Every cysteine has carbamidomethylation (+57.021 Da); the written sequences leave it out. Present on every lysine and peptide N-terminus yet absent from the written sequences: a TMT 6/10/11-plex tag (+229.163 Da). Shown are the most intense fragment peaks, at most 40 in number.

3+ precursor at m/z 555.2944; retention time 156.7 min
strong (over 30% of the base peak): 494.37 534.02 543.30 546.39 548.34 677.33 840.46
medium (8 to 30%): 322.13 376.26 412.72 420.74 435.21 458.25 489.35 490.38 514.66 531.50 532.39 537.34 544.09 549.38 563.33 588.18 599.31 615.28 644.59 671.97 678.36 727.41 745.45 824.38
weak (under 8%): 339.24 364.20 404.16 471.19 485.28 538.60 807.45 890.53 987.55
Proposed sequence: DLPGDLFNQLM(+15.99)R, probability 0.99
Modified residues: oxidation on M11
Calculated mass: 1662.8602 Da
Precursor error: +0.7 ppm
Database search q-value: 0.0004
Protein match: Trafficking protein particle complex subunit 13 (TRAPPC13, A5PLN9)
Location: 36-47
Residues whose order the peaks leave open: D1-L2, P3-D5
Peaks accounted for: 322.13 y2 | 339.24 y5^2+ | 364.20 b5^2+ | 412.72 y6^2+ | 420.74 b6^2+ | 435.21 y3 | 458.25 b2 | 485.28 b7-H2O^2+ | 494.37 b7^2+ | 537.34 b3-H2O | 563.33 y4 | 615.28 b9^2+ | 671.97 b10^2+ | 677.33 y5 | 678.36 y5 isotope | 727.41 b5 | 745.45 b11^2+ | 807.45 y6-NH3 | 824.38 y6 | 840.46 b6 | 987.55 b7

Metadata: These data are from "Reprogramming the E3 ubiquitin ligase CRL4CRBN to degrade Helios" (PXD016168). Species sampled: Homo sapiens. Sample details: run type: fraction series; strain: Jurkat; material: cells; health: T-cell acute lymphoblastic leukemia cell line; time: 4 hours; tmt channels: vehicle (DMSO) x3, ALV1 1 µM, ALV2 1 µM; fraction: 2. The digestion used trypsin. MS instrument: Orbitrap Fusion Lumos | fragmentation: CID. Fragment m/z values are accurate only to about 0.5.